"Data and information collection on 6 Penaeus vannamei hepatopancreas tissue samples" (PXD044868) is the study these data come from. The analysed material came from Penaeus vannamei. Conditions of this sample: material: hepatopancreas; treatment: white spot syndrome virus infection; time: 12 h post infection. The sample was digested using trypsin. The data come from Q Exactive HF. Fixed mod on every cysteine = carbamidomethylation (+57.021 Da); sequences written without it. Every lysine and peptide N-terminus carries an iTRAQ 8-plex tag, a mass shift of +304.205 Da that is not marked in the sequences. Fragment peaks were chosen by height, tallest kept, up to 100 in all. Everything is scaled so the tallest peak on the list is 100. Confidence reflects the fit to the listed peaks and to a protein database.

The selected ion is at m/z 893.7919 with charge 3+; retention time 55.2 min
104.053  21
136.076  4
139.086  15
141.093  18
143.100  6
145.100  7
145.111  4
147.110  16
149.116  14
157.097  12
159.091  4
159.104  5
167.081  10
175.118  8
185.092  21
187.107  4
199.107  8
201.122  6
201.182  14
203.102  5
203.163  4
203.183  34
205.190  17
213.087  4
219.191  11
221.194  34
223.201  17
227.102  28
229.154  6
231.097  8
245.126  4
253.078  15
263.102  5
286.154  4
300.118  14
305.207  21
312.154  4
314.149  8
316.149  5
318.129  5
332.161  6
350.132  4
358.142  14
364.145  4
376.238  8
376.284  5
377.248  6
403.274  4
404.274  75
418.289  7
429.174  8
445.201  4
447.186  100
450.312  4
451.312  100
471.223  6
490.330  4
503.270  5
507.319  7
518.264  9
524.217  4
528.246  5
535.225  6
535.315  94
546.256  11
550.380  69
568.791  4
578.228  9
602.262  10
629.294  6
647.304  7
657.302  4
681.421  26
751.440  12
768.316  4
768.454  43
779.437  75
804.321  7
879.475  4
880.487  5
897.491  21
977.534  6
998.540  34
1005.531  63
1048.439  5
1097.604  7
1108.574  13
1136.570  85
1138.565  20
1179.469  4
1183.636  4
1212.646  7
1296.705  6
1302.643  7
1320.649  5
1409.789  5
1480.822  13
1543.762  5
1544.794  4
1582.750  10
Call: VMPFPEMPSFDVTESMVK (confidence 0.99)
Formula: C107[13C]14H191N25[15N]2O34S3 | Mass error: -3.0 ppm | Explained intensity: 68% | Cleavages seen: 14 of 17 | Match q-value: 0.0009 | Protein's organism: Penaeus vannamei | Neutral mass: 2678.354 Da
Annotation:
M immonium: 104.053
PS-CO internal: 157.097
PS-H2O internal: 167.081
PS internal: 185.092
PE-CO internal: 199.107
VT internal: 201.122
TE-CO internal: 203.102
TE-H2O internal: 213.087
PE internal: 227.102
TE internal: 231.097
PF internal: 245.126
FD internal: 263.102
TES-H2O internal: 300.118
DVT internal: 316.149
TES internal: 318.129
SFD internal: 350.132
PEM internal: 358.142
a1: 376.284
b1: 404.274
PSFD internal: 447.186
y1: 451.312
PFPE internal: 471.223
a2: 507.319
b2: 535.315
y2: 550.380
PFPEM internal: 602.262
y3: 681.421
y4-NH3: 751.440
y4: 768.454
b4: 779.437
y5-H2O: 879.475
y5: 897.491
a6: 977.534
y6: 998.540
b6: 1005.531
y7: 1097.604
a7: 1108.574
b7: 1136.570
y8: 1212.646
b9-H2O: 1302.643
b9: 1320.649
y11: 1543.762
b11: 1582.750